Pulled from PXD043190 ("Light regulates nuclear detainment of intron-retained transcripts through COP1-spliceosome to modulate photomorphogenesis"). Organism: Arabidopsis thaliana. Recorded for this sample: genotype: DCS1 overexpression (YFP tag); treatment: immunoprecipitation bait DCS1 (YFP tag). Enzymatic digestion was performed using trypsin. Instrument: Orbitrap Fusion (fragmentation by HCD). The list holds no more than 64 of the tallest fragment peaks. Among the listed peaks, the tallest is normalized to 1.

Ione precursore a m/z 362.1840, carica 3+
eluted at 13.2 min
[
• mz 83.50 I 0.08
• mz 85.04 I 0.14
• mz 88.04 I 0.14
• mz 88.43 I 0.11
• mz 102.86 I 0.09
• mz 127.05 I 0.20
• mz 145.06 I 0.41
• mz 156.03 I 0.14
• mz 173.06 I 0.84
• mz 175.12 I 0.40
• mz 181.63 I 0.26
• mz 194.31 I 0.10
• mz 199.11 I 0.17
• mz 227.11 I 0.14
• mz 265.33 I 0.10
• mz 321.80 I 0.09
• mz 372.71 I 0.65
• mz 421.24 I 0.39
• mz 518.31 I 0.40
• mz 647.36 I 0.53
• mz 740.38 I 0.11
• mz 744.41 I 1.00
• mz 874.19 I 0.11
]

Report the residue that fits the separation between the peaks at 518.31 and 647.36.
The spacing comes out at 129.05. That corresponds to glutamate (E), residue mass 129.04.

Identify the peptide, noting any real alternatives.
1. DGAPPENTKR | very high

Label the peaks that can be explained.
a1 (88.04) | a2 (145.06) | b2 (173.06) | y1 (175.12) | int. PE-CO (199.11) | int. PE (227.11) | y6^2 (372.71) | y7^2 (421.24) | y4 (518.31) | y5 (647.36) | y6 (744.41)

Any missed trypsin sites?
1 (after K9).

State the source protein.
Nucleic acid-binding protein (MGN6.19, F4JXC2), residues 6 to 15 (shared; other genes: 5).